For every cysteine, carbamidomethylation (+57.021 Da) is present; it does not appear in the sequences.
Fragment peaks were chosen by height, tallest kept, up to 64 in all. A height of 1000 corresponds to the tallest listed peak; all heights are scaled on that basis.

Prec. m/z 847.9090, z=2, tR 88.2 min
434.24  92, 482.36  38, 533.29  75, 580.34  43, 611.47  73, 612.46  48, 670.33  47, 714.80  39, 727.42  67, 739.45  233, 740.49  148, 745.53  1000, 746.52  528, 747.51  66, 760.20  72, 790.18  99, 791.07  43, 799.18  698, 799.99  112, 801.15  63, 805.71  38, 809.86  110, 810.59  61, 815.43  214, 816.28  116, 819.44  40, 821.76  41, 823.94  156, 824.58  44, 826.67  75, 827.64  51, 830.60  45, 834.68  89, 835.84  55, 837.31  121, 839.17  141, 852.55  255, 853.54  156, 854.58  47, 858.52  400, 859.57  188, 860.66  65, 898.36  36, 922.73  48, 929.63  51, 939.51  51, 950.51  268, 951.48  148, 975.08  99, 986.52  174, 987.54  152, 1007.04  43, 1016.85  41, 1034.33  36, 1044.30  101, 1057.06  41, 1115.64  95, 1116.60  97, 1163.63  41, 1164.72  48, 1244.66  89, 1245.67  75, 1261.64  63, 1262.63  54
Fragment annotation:
434.24 y4
533.29 y5
745.53 y7
858.52 y8
929.63 y9
986.52 y10
1115.64 y11
1244.66 y12
580.34 b5
837.31 b8
950.51 b9
1261.64 b12
727.42 y7-H2O
482.36 b5-H3PO4
611.47 b6-H3PO4
739.45 b8-H3PO4
852.55 b9-H3PO4
1163.63 b12-H3PO4
799.18 precursor-H3PO4++
839.17 precursor-H2O++
746.52 y7 13C
853.54 b9-H3PO4 13C
859.57 y8 13C
951.48 b9 13C
1245.67 y12 13C
1262.63 b12 13C
Potential peptides: {"GIS(ph)LEEGALPDVSATR": 0.90}
Mods: phosphorylation on S3
Chemical formula: C68H116N19O29P
Bonds covered: 8 of 15
Observed mass: 1693.803 Da
Residues whose order the peaks leave open: G1-L4, P10-D11, S13-R16

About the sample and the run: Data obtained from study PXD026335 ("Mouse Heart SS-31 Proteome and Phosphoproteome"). The sample was prepared from Mus musculus. The study asks how aging changes the heart proteome and phosphoproteome in mice, and whether the mitochondria-targeted peptide elamipretide (SS-31) reverses these changes. Hearts from young mice, old mice, and old mice treated with elamipretide for 8 weeks were analysed by label-free shotgun proteomics. Conditions of this sample: material: heart; extract: phosphopeptide enrichment (Fe-IMAC); method: LTQ Orbitrap Velos, CID ion trap MS/MS. The sample was digested using trypsin. Fragmentation technique: CID. Fragment masses are of low resolution, good to about 0.5 m/z.